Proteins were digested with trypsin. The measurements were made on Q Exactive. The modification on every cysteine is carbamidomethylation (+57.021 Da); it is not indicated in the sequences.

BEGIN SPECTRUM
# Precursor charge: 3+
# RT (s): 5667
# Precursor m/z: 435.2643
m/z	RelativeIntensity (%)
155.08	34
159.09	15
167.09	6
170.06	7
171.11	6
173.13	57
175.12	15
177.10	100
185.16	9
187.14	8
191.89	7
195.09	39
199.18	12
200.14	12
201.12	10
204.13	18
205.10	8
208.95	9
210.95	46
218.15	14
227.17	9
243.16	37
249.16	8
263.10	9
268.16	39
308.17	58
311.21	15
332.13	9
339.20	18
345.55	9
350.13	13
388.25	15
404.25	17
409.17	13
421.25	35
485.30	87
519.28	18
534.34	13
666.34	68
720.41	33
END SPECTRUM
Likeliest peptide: GHILLEGVPGLAK [very high, 99%]
Mass error: +3.9 ppm
Backbone bonds with an ion: 8 of 12
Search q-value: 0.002
Annotation:
a2 167.09
b2 195.09
y2-H2O 200.14
y2-NH3 201.12
y2 218.15
y5^2 243.16
int. PGL 268.16
b3 308.17
int. PGLA 339.20
y4 388.25
b4 421.25
y5 485.30
b5 534.34
b7 720.41